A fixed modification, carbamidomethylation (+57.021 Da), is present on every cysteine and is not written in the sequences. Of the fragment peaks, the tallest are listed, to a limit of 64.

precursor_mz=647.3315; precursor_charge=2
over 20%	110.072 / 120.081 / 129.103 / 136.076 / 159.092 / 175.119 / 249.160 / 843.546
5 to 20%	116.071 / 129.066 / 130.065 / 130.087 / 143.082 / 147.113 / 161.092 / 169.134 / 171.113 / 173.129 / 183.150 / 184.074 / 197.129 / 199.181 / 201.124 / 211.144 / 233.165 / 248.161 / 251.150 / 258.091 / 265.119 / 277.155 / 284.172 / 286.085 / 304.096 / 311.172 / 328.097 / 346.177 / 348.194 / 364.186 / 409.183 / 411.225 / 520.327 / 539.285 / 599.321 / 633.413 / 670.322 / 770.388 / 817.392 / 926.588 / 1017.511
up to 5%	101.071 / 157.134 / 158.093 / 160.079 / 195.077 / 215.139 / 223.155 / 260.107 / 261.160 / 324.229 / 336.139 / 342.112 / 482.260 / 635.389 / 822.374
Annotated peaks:
- y1, 147.113
- y2, 248.161
- y3, 411.225
- y4, 482.260
- y5, 539.285
- y6, 670.322
- y7, 817.392
- y9, 1017.511
- b2, 277.155
- b3, 364.186
- y1-H2O, 129.103
- y1-NH3, 130.087
- b3-H2O, 346.177
- a2, 249.160
- int(GA-CO), 101.071
- int(GA), 129.066
- int(SI-CO), 173.129
- int(SI), 201.124
- int(IF-CO), 233.165
- int(MGA), 260.107
- int(IF), 261.160
- int(YT), 265.119
- int(FMG), 336.139
- int(SIF), 348.194
- imm(F), 120.081
- imm(Y), 136.076
Proposed sequence: LYSIFMGAYTK
Probability correct: 0.99
Modifications: none | Chemical formula: C62H92N12O16S | Calculated mass: 1292.6475 Da | Precursor mass error: +0.7 ppm | Matched intensity: 59% | Bond coverage: 9 of 10 | From protein: mRNA cleavage factor complex component Pcf11 (NCU01696, Q7RY24) | Protein positions: 86-96 | Protein's organism: Neurospora crassa | Order not fixed by the main ion series: L1-Y2

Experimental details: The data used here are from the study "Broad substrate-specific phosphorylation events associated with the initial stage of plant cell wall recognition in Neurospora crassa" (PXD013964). The analysed material came from Neurospora crassa. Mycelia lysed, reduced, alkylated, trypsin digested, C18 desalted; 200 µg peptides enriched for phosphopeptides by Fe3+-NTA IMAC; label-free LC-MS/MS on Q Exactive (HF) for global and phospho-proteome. Experimental condition: strain: FGSC 2489; genotype: wild type; medium: Vogel's salts, pre-grown on 2% sucrose; treatment: cellobiose; dose: 0.5%; time: 2 minute. Protein cleavage by trypsin.